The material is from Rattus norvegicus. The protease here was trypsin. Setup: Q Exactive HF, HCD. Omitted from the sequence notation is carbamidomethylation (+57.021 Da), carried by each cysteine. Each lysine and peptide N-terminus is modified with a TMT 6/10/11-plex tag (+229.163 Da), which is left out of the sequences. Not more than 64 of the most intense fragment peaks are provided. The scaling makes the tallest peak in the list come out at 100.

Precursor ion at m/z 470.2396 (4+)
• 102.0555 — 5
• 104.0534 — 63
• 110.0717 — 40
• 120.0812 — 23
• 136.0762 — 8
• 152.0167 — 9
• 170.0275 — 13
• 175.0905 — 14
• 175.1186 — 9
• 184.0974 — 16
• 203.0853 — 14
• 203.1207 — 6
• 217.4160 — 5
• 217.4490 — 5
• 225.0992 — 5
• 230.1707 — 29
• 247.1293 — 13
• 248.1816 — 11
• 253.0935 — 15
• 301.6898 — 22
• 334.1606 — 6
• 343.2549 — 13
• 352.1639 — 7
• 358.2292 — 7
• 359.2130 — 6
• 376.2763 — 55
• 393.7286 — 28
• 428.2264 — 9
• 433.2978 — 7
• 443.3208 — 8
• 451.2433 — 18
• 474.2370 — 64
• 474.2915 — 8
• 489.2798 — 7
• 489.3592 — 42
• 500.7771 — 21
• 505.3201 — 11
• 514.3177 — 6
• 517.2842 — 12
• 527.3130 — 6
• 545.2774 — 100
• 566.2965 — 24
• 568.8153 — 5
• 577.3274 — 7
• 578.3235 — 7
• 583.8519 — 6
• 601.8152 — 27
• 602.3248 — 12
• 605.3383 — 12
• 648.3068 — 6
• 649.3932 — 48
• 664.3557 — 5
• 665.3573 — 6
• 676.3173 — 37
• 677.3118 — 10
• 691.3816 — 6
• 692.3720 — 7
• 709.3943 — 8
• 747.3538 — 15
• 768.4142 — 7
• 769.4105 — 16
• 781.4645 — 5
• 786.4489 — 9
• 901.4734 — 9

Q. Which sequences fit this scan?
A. EDAMAMVDHCLK
Estimated confidence: very high

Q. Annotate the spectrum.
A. 102.0555 is immonium E; 104.0534 is immonium M; 110.0717 is immonium H; 175.0905 is int(AM-CO); 203.0853 is int(AM); 225.0992 is int(DH-CO); 230.1707 is intact tag; 253.0935 is int(DH); 352.1639 is int(VDH); 359.2130 is b1; 376.2763 is y1; 393.7286 is y4++; 451.2433 is y5++; 474.2370 is b2; 489.3592 is y2; 500.7771 is y6++; 517.2842 is a3; 545.2774 is b3; 566.2965 is y7++; 601.8152 is y8++; 649.3932 is y3; 676.3173 is b4; 747.3538 is b5; 786.4489 is y4; 901.4734 is y5